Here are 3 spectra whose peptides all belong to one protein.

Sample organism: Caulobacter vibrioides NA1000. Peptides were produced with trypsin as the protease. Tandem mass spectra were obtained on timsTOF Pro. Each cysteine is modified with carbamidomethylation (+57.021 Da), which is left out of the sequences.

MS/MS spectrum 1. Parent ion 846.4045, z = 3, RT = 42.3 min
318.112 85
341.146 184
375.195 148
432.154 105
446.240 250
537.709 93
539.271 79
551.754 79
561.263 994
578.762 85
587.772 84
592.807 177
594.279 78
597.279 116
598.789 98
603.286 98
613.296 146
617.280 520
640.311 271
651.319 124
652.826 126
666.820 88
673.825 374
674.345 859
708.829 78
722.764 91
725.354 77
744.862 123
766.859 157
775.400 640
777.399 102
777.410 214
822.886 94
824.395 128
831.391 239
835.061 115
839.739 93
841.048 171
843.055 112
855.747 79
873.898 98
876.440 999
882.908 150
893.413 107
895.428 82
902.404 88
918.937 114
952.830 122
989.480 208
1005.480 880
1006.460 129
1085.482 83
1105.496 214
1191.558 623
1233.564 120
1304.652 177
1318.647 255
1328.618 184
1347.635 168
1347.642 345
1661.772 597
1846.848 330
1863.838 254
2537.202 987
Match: YKGLGEMNPDQLWETTLDAEAR
Estimated confidence: almost certain
Lower-ranked matches: none close
Identified fragments: internal GEM 318.11, internal PDQ 341.15, y3 375.20, internal GEMN 432.15, y4 446.24, y5 561.26, y10-NH3(2+) 587.77, b11(2+) 617.28, internal PDQLW 640.31, y11(2+) 652.83, b12(2+) 673.83, y6 674.35, b13(2+) 766.86, y7 775.40, y14(2+) 822.89, b14(2+) 831.39, y8 876.44, b8 893.41, y9 1005.48, b10 1105.50, y10 1191.56, b11 1233.56, y11 1304.65, b12-H2O 1328.62, b14 1661.77, b16-NH3 1846.85, b16 1863.84, p 2537.20

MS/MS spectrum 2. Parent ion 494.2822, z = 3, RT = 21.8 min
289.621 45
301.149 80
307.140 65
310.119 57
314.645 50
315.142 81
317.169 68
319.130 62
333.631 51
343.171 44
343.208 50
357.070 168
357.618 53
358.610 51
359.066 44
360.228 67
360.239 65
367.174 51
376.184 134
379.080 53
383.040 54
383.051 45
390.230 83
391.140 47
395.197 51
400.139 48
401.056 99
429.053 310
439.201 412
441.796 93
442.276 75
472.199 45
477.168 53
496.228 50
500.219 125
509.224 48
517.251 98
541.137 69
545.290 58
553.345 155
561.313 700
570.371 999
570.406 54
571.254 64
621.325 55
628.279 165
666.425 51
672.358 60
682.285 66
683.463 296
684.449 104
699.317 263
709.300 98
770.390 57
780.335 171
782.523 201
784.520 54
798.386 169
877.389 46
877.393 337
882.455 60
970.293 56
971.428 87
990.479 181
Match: NRDNQAVLPLRGK
Estimated confidence: almost certain
Lower-ranked matches: none close
Identified fragments: b5(2+) 314.65, y3-NH3 343.21, y3 360.24, b4 500.22, y5-NH3 553.35, b10(2+) 561.31, y5 570.37, b5 628.28, y6-NH3 666.43, b6-NH3 682.29, y6 683.46, b6 699.32, a7 770.39, y7 782.52, b7 798.39

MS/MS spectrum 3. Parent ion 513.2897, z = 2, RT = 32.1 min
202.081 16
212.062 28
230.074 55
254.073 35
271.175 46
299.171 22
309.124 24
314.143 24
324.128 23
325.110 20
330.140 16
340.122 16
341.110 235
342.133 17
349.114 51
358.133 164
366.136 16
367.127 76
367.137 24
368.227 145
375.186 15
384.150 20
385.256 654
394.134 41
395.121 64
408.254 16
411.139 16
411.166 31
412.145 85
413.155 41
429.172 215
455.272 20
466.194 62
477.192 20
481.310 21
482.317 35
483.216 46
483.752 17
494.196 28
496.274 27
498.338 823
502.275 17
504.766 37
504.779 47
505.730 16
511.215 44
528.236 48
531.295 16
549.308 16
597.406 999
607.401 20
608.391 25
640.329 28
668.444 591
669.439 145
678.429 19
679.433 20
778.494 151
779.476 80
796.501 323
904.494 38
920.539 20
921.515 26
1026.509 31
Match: DNQAVLPLR
Estimated confidence: almost certain
Lower-ranked matches: none close
Identified fragments: a2 202.08, b2 230.07, y2-NH3 271.18, internal QAV 299.17, internal NQA 314.14, a3 330.14, b3-H2O 340.12, b3-NH3 341.11, b3 358.13, y3-NH3 368.23, y3 385.26, b4-H2O 411.17, b4-NH3 412.15, b4 429.17, y4-NH3 481.31, y4 498.34, p-NH3(2+) 504.78, b5-NH3 511.22, b5 528.24, y5 597.41, y6 668.44, y7-NH3 779.48, y7 796.50

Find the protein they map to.
DNA gyrase subunit B (gyrB, B8GXQ0).

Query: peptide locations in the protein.
NRDNQAVLPLRGK (454-466), DNQAVLPLR (456-464), YKGLGEMNPDQLWETTLDAEAR (741-762).

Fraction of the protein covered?
The sequence coverage is 35 of 805 residues, equal to 4%.